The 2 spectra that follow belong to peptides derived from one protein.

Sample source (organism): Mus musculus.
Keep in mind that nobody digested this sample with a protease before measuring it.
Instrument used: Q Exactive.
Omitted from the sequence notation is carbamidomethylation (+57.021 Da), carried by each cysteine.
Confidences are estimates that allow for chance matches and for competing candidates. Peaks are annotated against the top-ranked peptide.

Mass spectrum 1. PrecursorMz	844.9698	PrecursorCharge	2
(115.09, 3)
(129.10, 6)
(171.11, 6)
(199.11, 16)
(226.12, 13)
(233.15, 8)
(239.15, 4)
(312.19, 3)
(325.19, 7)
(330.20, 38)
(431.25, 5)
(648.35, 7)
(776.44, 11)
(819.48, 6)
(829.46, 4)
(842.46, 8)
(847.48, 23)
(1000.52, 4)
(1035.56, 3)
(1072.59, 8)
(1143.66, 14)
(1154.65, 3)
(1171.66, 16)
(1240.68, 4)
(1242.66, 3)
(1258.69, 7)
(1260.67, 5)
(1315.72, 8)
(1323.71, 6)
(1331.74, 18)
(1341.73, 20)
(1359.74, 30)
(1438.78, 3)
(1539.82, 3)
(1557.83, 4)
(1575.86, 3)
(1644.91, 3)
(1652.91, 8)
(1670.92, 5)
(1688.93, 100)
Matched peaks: 233.15 [y2 +TL], 330.20 [y3 +P], 431.25 [y4 +T], 842.46 [y8], 648.35 [b5], 776.44 [b6 +K], 847.48 [b7 +A], 1072.59 [b9 +PQ], 1171.66 [b10 +V], 1258.69 [b11 +S], 1359.74 [b12 +T], 1557.83 [b14 +PT], 312.19 [y3-H2O], 239.15 [b2-NH3], 829.46 [b7-H2O], 1240.68 [b11-H2O], 1341.73 [b12-H2O], 1438.78 [b13-H2O], 1539.82 [b14-H2O], 819.48 [a7], 1143.66 [a10], 1331.74 [a12], 1688.93 [p], 171.11 [internal-TP-CO], 199.11 [internal-TP], 226.12 [internal-PQ], 325.19 [internal-PQV]
Putative IDs: {"VRYTQKAPQVSTPTL": "secure, 99%"}

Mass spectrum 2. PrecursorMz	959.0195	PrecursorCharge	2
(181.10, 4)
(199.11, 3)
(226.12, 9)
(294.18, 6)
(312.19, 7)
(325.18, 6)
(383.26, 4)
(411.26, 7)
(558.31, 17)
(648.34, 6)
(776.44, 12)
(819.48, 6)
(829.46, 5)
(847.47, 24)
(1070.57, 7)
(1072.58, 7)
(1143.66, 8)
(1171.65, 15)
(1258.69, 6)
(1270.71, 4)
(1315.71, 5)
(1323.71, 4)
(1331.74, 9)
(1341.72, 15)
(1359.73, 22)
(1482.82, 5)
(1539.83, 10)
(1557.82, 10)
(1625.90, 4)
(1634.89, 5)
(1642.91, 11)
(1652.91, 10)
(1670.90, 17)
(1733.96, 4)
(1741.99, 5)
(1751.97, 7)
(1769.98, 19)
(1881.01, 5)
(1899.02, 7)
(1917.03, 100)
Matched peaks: 558.31 [y5], 1070.57 [y10], 648.34 [b5], 776.44 [b6 +K], 847.47 [b7 +A], 1072.58 [b9 +PQ], 1171.65 [b10 +V], 1359.73 [b12 +ST], 1557.82 [b14 +PT], 1769.98 [b16 +LV], 829.46 [b7-H2O], 1341.72 [b12-H2O], 1652.91 [b15-H2O], 1751.97 [b16-H2O], 819.48 [a7], 1143.66 [a10], 1331.74 [a12], 1741.99 [a16], 1917.03 [p], 181.10 [internal-TP-H2O], 199.11 [internal-TP], 226.12 [internal-PQ], 294.18 [internal-PTL-H2O], 312.19 [internal-PTL], 325.18 [internal-PQV], 411.26 [internal-PTLV]
Putative IDs: {"VRYTQKAPQVSTPTLVE": "probable, 90%"}

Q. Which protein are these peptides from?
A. Albumin (Alb, P07724).

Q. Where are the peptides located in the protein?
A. VRYTQKAPQVSTPTL (433-447), VRYTQKAPQVSTPTLVE (433-449).

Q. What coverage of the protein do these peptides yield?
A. Sequence coverage: 17/608 residues, 3%.